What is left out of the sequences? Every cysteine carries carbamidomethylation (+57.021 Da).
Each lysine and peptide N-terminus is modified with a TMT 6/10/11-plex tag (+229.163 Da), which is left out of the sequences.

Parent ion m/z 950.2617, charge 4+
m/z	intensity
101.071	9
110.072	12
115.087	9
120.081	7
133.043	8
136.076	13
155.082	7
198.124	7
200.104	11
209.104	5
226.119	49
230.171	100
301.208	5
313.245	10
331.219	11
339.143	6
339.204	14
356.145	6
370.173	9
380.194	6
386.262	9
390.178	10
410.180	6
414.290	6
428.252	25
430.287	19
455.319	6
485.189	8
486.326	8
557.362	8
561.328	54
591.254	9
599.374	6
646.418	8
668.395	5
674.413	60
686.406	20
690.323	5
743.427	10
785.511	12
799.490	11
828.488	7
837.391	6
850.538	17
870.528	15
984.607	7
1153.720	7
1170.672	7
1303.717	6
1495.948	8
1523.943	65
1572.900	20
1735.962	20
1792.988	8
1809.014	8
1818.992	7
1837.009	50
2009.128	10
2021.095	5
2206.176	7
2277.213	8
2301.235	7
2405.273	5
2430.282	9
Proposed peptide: TVMIPGPQLKPEEEYEEAQGEAQKPQLA
How sure: 0.90
Modifications: only the fixed ones
Formula: C160[13C]12H276N37[15N]3O53S
Error: +0.3 ppm
Intensity explained: 53%
Bonds covered: 10 of 27
Protein: Large ribosomal subunit protein mL45 (MRPL45, Q9BRJ2)
Protein positions: 279-306
Taxon: Homo sapiens
Residues the ladder does not order: P5-G6, P7-K10, P11-Q19, G20-E21, A22-Q23, P25-A28
Peak identities: 428.252 is y(4) | 785.511 is y(5) | 984.607 is y(7) | 1170.672 is y(9) | 331.219 is b(1) | 430.287 is b(2) | 561.328 is b(3) | 674.413 is b(4) | 828.488 is b(6) | 1523.943 is b(10) | 646.418 is a(4) | 1495.948 is a(10) | 339.204 is internal PQL | 356.145 is internal PEE | 380.194 is internal PGPQ | 485.189 is internal PEEE | 557.362 is internal AQK | 686.406 is internal EAQK | 850.538 is internal PGPQLK | 101.071 is imm Q | 136.076 is imm Y | 230.171 is intact tag

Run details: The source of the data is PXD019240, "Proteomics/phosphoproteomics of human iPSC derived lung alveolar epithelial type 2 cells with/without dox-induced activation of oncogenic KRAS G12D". Sample origin: Homo sapiens. Conditions of this sample: strain: iPSC line with NKX2-1 GFP and SFTPC tdTomato reporters; material: iPSC-derived alveolar epithelial type 2 cells; genotype: doxycycline-inducible KRAS G12D in AAVS1; extract: whole proteome; tmt mix: doxycycline vs vehicle. Digest: trypsin. For these measurements the instrument was Q Exactive HF-X. Fragment m/z values are singly charged equivalents where a charge could be assigned, and as recorded otherwise.